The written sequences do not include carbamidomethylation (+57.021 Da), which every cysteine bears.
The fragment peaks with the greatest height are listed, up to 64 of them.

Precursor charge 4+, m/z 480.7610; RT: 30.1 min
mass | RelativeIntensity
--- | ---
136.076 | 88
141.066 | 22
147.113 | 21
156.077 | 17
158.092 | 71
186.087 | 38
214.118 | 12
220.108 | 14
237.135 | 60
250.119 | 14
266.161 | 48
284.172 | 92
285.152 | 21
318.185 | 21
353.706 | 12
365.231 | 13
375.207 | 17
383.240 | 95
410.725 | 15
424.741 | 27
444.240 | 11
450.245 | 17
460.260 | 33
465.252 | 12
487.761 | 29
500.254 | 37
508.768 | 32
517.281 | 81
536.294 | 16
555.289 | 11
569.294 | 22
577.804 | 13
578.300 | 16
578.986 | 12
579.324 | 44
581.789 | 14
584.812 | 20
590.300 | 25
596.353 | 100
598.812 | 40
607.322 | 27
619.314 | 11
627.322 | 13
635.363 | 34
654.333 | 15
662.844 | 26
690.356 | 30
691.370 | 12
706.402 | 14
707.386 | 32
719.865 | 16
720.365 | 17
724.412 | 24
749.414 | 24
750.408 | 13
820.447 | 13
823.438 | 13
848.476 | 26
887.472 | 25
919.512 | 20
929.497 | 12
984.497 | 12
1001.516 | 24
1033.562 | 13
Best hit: NAVIRHEVNYQNVVHK
Probability: 99%
Monoisotopic mass: 1919.0126 Da
Error: +1.2 ppm
Explained intensity: 68%
Backbone bonds with an ion: 10 of 15
Species: Homo sapiens
Residues the ladder does not order: N1-A2, V3-E7
Labelled peaks: 136.076 imm. Y, 147.113 y1, 158.092 a2, 186.087 b2, 214.118 internal VN, 237.135 internal VH, 266.161 y2-H2O, 284.172 y2, 365.231 y3-H2O, 383.240 y3, 410.725 b7^2+, 444.240 y7^2+, 450.245 internal NVVH, 460.260 b8^2+, 508.768 b9-NH3^2+, 517.281 b9^2+, 536.294 internal IRHE, 578.986 y14^3+, 579.324 y5-NH3, 590.300 b10-NH3^2+, 596.353 y5, 598.812 b10^2+, 654.333 b11-NH3^2+, 662.844 b11^2+, 707.386 y6-NH3, 719.865 b12^2+, 720.365 b12^2+ M+1, 724.412 y6, 820.447 b7, 887.472 y7, 919.512 b8, 984.497 y8-NH3, 1001.516 y8, 1033.562 b9

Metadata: The material is from Homo sapiens. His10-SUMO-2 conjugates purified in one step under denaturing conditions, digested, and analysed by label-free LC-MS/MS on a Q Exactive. Experimental condition: strain: U2OS; treatment: untreated; time: 0 h; extract: His10-SUMO-2 conjugate purification (denaturing). The digesting enzyme was trypsin. How were the ions fragmented? By HCD.